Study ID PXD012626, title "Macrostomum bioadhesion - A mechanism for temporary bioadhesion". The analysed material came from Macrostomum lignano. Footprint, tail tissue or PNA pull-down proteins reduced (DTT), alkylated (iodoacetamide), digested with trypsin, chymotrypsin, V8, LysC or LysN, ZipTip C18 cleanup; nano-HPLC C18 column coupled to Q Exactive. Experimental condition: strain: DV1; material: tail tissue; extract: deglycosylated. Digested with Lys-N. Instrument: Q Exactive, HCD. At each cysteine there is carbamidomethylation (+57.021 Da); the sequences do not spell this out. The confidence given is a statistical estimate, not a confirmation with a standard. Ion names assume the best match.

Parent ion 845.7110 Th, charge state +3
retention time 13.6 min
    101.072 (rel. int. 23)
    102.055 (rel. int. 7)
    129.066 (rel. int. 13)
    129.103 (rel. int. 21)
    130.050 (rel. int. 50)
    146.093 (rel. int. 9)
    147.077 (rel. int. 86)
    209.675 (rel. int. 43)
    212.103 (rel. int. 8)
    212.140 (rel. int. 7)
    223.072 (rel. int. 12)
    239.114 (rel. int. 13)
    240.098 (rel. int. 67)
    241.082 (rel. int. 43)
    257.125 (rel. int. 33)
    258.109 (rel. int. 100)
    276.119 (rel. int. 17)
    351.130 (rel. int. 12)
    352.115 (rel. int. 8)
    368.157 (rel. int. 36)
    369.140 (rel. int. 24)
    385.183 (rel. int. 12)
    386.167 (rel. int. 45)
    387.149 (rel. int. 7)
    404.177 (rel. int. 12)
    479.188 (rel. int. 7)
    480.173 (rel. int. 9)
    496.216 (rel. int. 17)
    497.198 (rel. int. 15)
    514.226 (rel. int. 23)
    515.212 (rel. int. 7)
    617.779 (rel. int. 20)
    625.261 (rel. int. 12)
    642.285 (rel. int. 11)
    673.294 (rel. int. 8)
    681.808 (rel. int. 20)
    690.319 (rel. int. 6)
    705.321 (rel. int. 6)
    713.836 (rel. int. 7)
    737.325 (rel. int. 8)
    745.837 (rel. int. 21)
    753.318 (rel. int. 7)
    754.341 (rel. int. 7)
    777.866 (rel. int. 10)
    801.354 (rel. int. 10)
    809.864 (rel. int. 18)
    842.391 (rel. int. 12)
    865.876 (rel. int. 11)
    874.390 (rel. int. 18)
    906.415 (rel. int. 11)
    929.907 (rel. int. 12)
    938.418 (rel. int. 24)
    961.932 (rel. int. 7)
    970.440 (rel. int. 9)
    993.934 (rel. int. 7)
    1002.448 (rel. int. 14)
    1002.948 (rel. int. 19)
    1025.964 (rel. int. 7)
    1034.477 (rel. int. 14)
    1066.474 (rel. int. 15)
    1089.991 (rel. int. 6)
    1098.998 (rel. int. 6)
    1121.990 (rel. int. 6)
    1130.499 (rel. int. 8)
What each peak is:
147.077  y(1) +Q
276.119  y(2) +E
404.177  y(3) +Q
617.779  b(12)(2+)
681.808  b(13)(2+) +Q
745.837  b(14)(2+) +Q
809.864  b(15)(2+) +Q
874.390  b(16)(2+) +E
938.418  b(17)(2+) +Q
1002.448  b(18)(2+) +Q
1066.474  b(19)(2+) +Q
1130.499  b(20)(2+) +Q
129.066  y(1)-H2O
130.050  y(1)-NH3
258.109  y(2)-H2O
386.167  y(3)-H2O
387.149  y(3)-NH3
514.226  y(4)-H2O
515.212  y(4)-NH3
642.285  y(5)-H2O
212.140  b(2)-CH4SO
673.294  b(13)-NH3(2+)
737.325  b(14)-NH3(2+)
801.354  b(15)-NH3(2+)
865.876  b(16)-NH3(2+)
929.907  b(17)-NH3(2+)
993.934  b(18)-NH3(2+)
1121.990  b(20)-NH3(2+)
257.125  internal QQ
385.183  internal QQQ
101.072  imm. Q
102.055  imm. E
1002.948  b(18)(2+) 13C
Peptide candidates:
* KM(ox)ASEREGGSGQQQQEQQQQEQ (prob. 90%)
Modifications: oxidation on M2
Order taken from the database: K1-Q12